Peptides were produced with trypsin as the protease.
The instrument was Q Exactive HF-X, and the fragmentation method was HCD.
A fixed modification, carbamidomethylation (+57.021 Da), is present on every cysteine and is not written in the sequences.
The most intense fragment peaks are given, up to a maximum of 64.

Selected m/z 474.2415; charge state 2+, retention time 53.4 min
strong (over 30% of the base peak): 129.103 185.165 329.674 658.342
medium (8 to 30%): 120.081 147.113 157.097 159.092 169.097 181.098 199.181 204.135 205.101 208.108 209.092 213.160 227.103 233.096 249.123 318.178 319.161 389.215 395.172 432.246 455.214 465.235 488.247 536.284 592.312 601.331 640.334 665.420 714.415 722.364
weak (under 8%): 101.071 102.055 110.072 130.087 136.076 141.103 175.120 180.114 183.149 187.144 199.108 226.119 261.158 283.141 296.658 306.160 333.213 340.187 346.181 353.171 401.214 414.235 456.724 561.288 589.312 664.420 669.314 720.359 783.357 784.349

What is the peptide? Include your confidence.
QPWFAGNK
Assignment confidence: confident

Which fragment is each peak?
* 147.113 = y(1)
* 261.158 = y(2)
* 318.178 = y(3)
* 389.215 = y(4)
* 536.284 = y(5)
* 722.364 = y(6)
* 226.119 = b(2)
* 129.103 = y(1)-H2O
* 130.087 = y(1)-NH3
* 353.171 = y(6)-NH3(2+)
* 208.108 = b(2)-H2O
* 209.092 = b(2)-NH3
* 395.172 = b(3)-NH3
* 669.314 = b(6)-H2O
* 783.357 = b(7)-H2O
* 784.349 = b(7)-NH3
* 101.071 = a(1)
* 465.235 = parent-H2O(2+)
* 120.081 = immonium F
* 159.092 = immonium W